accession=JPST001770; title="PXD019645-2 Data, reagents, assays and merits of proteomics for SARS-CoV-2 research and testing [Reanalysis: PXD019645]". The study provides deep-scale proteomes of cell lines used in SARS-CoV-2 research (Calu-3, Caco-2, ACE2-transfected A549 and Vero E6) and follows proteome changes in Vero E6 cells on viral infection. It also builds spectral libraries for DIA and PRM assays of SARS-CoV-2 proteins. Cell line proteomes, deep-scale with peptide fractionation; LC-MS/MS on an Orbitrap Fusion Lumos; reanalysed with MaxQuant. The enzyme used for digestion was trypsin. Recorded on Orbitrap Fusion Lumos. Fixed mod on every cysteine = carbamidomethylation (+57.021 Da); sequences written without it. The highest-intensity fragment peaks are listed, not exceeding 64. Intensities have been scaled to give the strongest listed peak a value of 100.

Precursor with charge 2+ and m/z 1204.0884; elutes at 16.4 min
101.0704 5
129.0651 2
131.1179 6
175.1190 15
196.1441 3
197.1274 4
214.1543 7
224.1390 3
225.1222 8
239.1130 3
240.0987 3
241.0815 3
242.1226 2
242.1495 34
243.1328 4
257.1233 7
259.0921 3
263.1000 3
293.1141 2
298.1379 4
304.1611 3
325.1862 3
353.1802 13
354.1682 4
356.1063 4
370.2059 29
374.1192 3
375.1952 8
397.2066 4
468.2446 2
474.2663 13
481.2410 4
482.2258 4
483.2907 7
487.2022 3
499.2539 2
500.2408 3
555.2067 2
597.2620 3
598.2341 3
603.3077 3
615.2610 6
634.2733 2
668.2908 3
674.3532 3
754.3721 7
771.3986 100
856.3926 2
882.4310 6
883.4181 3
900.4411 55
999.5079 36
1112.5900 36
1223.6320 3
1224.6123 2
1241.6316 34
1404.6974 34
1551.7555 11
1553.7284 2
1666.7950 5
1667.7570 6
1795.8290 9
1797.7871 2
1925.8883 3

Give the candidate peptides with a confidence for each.
1. LQQLEEDFYELVEPAEVAER (confidence 0.99)

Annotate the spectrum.
Q immonium = 101.07, y1 = 175.12, a2 = 214.15, b2-H2O = 224.14, b2-NH3 = 225.12, int. EE-H2O = 241.08, b2 = 242.15, int. LE = 243.13, int. QQ = 257.12, int. EE = 259.09, int. DF = 263.10, int. YE = 293.11, int. EPA = 298.14, y2 = 304.16, b3-NH3 = 353.18, int. EED-H2O = 356.11, b3 = 370.21, int. EED = 374.12, y3 = 375.20, int. VEPA = 397.21, int. PAEVA = 468.24, y4 = 474.27, b4 = 483.29, int. LEED = 487.20, int. EDFY = 555.21, y5 = 603.31, y7-NH3 = 754.37, y7 = 771.40, y8-H2O = 882.43, y8-NH3 = 883.42, y8 = 900.44, y9 = 999.51, y10 = 1112.59, y11-H2O = 1223.63, y11-NH3 = 1224.61, y11 = 1241.63, y12 = 1404.70, y13 = 1551.76, y14 = 1666.80, y15 = 1795.83

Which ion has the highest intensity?
Identity of m/z 771.3986: y7 - the last 7 residues (PAEVAER), charge 1+.

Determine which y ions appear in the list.
y1, y2, y3, y4, y5, y7, y8, y9, y10, y11, y12, y13, y14 and y15.

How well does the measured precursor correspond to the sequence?
Error +1.3 ppm vs. calculated m/z 1204.0868.

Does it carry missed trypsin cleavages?
None were missed.